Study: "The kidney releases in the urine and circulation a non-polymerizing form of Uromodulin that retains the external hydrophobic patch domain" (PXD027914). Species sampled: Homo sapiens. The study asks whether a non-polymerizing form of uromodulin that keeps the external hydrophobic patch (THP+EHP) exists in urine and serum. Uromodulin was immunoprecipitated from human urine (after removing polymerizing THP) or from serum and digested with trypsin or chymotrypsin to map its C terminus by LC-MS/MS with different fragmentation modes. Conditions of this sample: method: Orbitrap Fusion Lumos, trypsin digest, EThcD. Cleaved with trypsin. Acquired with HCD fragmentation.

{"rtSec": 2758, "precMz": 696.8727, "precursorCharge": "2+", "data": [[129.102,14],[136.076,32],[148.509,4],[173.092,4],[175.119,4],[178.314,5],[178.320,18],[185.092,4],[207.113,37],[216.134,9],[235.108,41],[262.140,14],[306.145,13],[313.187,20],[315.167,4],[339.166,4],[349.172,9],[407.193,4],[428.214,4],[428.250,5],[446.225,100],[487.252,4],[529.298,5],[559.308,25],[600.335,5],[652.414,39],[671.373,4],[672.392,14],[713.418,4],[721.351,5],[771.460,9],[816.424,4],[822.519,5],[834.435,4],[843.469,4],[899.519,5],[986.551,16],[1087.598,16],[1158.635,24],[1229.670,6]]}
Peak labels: 136.08 is Y immonium, 173.09 is int AT, 185.09 is int PS, 207.11 is a2, 216.13 is int SK, 235.11 is b2, 262.14 is y2, 306.15 is b3, 313.19 is int PSK, 315.17 is int SQV, 349.17 is y3, 407.19 is b4, 428.21 is y4-H2O, 428.25 is int SQVL, 446.23 is y4, 559.31 is y5, 672.39 is y6, 721.35 is b7, 771.46 is y7, 816.42 is b8-H2O, 834.44 is b8, 899.52 is y8, 986.55 is y9, 1087.60 is y10, 1158.64 is y11, 1229.67 is y12
Putative peptide: YAATSQVLLPSKD
Match confidence: high, 99%
PTMs: none
Precursor mass error: +0.9 ppm
Matched intensity: 78%
Bonds covered: 11 of 12
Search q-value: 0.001
Peptide ends: one end was not made by the enzyme
Order taken from the database: K12-D13